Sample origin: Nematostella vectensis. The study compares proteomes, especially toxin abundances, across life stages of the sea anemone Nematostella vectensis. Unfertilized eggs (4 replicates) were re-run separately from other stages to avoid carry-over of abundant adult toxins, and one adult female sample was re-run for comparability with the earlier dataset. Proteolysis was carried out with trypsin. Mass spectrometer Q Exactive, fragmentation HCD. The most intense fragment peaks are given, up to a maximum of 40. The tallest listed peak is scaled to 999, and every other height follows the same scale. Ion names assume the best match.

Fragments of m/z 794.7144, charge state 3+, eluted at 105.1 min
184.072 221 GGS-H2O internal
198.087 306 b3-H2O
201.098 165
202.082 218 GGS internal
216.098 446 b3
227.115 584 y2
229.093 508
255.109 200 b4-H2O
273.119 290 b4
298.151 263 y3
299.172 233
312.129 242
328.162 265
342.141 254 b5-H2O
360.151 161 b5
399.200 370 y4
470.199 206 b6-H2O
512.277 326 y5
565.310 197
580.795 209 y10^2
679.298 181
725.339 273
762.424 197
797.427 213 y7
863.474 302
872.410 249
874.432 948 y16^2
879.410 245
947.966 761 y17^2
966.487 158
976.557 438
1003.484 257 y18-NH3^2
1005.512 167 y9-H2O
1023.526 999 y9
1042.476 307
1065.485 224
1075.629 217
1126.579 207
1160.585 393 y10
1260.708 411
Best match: SAGGSQFC(cam)GGSLIHPEWVLTAAH
Estimated confidence: almost certain
Modifications: carbamidomethylation on C8 | Elemental formula: C105H156N30O32S | Mass error: -0.4 ppm | Intensity explained: 61% | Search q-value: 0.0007 | Observed mass: 2381.121 Da